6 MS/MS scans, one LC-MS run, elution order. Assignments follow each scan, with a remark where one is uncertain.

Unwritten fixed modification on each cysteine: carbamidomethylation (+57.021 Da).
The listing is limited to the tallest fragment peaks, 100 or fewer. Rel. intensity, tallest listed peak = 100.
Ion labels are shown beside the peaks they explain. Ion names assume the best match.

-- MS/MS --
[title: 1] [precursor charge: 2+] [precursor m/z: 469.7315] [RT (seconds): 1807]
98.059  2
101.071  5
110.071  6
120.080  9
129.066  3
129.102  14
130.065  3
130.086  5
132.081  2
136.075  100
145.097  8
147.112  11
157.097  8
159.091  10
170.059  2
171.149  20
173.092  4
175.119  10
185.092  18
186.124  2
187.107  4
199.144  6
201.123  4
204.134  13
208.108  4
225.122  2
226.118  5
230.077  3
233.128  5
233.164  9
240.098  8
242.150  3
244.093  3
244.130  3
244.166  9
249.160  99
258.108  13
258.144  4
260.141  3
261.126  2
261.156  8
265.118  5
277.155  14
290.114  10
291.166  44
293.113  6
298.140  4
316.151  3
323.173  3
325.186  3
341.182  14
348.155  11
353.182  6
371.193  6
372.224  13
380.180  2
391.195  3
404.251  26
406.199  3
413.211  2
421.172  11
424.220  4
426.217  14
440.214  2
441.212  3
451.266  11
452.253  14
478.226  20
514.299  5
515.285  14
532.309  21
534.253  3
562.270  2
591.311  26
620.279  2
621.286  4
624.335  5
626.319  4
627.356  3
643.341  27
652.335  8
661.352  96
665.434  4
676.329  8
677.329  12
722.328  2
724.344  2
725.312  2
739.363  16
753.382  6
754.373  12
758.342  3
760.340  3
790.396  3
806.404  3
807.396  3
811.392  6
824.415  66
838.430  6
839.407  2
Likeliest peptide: none found

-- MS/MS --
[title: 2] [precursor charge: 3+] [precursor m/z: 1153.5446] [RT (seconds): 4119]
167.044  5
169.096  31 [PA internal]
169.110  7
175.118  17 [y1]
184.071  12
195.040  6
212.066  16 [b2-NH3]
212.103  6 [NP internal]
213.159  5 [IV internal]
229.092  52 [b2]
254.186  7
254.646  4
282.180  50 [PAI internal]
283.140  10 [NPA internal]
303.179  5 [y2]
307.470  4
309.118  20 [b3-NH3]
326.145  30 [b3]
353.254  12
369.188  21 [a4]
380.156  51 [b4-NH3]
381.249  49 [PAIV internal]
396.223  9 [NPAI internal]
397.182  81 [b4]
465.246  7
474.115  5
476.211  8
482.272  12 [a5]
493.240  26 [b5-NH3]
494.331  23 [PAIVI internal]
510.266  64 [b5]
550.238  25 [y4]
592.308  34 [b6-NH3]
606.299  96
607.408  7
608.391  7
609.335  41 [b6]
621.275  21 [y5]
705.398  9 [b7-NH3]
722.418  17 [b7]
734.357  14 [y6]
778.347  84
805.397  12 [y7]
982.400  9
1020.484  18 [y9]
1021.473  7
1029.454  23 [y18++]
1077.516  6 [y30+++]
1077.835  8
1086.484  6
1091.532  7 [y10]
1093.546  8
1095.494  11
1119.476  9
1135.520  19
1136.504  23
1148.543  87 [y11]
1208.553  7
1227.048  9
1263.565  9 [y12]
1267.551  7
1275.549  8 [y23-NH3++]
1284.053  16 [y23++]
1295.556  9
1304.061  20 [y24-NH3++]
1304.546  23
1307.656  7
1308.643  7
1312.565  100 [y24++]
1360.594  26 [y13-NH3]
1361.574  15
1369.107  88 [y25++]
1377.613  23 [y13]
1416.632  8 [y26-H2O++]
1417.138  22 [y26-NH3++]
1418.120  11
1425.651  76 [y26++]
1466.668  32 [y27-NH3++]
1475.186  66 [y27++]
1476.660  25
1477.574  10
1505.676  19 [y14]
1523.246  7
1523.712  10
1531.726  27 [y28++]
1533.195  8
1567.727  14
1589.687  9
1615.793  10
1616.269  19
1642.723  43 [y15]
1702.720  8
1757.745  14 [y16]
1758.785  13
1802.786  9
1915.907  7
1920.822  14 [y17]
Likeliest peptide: NNPAIVIIGNN[Ammonia-loss]GQIHYDHQNDGASQALASCQR
P(correct): 35%
Not ruled out: NNPAIVIIGNNGQ[Ammonia-loss]IHYDHQNDGASQALASCQR, 20%; NNPAIVIIGN[Ammonia-loss]NGQIHYDHQNDGASQALASCQR, 15%; another sequence or form, 30%

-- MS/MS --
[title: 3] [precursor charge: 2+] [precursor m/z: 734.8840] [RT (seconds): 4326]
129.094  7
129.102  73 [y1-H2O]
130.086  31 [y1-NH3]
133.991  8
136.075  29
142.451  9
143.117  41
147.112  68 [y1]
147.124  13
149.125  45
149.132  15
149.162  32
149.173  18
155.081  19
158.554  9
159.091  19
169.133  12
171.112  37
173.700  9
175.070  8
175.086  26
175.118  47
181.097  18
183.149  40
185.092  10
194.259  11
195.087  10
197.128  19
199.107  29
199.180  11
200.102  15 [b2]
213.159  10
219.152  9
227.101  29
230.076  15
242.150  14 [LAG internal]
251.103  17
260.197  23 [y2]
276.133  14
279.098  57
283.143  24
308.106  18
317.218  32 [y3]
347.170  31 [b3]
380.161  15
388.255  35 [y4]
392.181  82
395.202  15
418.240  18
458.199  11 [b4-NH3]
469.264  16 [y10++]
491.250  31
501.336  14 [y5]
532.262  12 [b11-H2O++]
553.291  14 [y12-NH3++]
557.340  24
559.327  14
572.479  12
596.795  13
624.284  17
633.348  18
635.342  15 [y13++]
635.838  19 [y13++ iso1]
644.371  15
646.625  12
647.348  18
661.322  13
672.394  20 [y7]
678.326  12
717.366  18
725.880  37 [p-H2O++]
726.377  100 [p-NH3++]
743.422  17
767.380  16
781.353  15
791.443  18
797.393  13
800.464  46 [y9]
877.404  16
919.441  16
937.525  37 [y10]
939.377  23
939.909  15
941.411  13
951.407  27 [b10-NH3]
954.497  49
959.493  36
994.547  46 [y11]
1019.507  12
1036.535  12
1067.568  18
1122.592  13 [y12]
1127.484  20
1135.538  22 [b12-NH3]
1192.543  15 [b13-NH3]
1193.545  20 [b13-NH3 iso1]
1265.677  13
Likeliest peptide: QAFQGHGAGNLAGLK
P(correct): 99%

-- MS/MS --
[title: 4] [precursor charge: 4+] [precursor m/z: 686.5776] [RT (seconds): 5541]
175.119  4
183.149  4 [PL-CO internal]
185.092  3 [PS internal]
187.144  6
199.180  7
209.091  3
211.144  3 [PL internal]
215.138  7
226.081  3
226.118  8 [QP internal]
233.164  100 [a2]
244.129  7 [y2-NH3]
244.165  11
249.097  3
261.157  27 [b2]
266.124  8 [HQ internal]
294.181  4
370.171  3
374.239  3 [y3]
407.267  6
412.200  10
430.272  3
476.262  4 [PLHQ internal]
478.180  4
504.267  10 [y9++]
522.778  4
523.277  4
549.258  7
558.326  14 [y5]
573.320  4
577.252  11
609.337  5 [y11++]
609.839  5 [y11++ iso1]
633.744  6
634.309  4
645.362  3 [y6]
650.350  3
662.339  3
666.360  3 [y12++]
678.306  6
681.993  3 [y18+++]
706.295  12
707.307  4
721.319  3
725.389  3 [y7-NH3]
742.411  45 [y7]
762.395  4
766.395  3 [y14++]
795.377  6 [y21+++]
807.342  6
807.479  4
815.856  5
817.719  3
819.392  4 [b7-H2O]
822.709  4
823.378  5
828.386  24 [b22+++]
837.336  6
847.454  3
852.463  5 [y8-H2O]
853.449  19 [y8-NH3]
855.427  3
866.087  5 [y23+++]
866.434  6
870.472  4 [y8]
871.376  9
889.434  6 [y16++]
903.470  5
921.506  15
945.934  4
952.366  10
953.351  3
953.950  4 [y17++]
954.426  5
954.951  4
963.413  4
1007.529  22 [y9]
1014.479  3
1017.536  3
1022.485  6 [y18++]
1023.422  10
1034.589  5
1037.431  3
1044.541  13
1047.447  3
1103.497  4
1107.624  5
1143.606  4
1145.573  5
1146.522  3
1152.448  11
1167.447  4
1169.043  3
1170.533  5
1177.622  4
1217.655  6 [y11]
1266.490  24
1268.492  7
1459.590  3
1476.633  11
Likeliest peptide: FIVD[Dehydrated]GWHEMDAENPLHQPSPSLNK
P(correct): 80%
Not ruled out: another sequence or form, 20%

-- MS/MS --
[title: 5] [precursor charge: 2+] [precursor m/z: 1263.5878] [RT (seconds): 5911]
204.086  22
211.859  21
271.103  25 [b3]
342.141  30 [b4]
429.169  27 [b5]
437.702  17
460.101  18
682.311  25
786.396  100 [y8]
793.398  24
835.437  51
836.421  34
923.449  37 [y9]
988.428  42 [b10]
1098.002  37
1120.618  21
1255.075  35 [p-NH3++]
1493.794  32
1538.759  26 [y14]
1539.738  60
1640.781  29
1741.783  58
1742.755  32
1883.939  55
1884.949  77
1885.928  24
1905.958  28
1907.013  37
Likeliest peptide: [Formyl]-QGGASQSDKTPEELFHPLGADSQV
P(correct): 40%
Not ruled out: another sequence or form, 60%

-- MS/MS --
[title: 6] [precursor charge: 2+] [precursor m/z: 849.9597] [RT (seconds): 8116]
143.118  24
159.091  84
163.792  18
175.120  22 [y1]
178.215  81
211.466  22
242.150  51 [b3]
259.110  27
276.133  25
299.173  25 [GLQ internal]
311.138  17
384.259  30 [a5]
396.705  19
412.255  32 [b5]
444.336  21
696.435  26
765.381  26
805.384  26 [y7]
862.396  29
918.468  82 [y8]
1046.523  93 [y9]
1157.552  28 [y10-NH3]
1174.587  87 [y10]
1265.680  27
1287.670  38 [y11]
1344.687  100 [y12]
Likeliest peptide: LAGLGLQQLD[Dehydrated]EGLFSR
P(correct): 60%
Not ruled out: LAGLGLQQLDEGLFS[Dehydrated]R, 15%; LAGLGLQQLDE[Dehydrated]GLFSR, 10%; another sequence or form, 15%

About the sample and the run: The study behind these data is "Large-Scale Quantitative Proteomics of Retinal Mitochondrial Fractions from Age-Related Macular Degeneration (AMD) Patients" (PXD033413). Sample: Homo sapiens. Conditions of this sample: material: retinal pigment epithelium, organelle-enriched fraction; clinical group: no AMD (Minnesota Grading System stage 1). Peptides were generated by digestion with trypsin. Which instrument? Orbitrap Fusion Lumos.